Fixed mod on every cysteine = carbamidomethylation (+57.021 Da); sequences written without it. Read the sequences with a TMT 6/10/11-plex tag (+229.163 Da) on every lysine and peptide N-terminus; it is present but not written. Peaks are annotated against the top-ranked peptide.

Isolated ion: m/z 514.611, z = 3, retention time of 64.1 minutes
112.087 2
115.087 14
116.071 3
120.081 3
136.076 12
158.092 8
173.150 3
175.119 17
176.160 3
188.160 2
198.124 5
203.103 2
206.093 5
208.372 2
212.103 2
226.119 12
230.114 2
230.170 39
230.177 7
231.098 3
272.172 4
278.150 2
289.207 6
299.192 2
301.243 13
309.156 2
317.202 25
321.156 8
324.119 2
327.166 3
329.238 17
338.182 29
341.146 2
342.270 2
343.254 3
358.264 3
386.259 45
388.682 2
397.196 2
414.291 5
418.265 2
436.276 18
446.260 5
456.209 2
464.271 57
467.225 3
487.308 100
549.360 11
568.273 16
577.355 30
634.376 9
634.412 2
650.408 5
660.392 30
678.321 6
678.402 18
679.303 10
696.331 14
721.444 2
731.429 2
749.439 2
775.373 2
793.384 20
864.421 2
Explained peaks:
| m/z | ion |
|---|---|
| 175.119 | y1 |
| 338.182 | y2 |
| 467.225 | y3 |
| 568.273 | y4 |
| 696.331 | y5 |
| 793.384 | y6 |
| 397.196 | y6(2+) |
| 864.421 | y7 |
| 317.202 | b1 |
| 464.271 | b2 |
| 577.355 | b3 |
| 678.402 | b4 |
| 749.439 | b5 |
| 158.092 | y1-17 |
| 321.156 | y2-17 |
| 678.321 | y5-18 |
| 679.303 | y5-17 |
| 775.373 | y6-18 |
| 388.682 | y6-17(2+) |
| 446.260 | b2-18 |
| 660.392 | b4-18 |
| 731.429 | b5-18 |
| 289.207 | a1 |
| 436.276 | a2 |
| 549.360 | a3 |
| 650.408 | a4 |
| 721.444 | a5 |
| 198.124 | int(PQ-28) |
| 203.103 | int(TE-28) |
| 212.103 | int(QT-18) |
| 226.119 | int(PQ) |
| 230.114 | int(QT) |
| 231.098 | int(TE) |
| 309.156 | int(PQT-18) |
| 327.166 | int(PQT) |
| 456.209 | int(PQTE) |
| 112.087 | Imm-R-17 |
| 120.081 | Imm-F |
| 136.076 | Imm-Y |
| 230.170 | tag ion |
Peptide call: SFLTAPQTEYR
Confidence in the match: very high, 99%
Runners-up: none
Modified residues: only the fixed ones; Elemental formula: C67[13C]4H109N16[15N]O21; Monoisotopic mass: 1540.8088 Da; Matched intensity: 64%; Bond coverage: 10 of 10; Protein: UDP-glucuronosyltransferase 1A6 (UGT1A6, P19224); Residues: 103-113; Species: Homo sapiens; Order taken from the database: none

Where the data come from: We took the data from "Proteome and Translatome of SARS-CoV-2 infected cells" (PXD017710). Sample species: Homo sapiens. Sample details: run type: fraction series; material: cells; fraction: 5. Protein cleavage by trypsin. Fragment spectra were generated by HCD and measured on Q Exactive HF.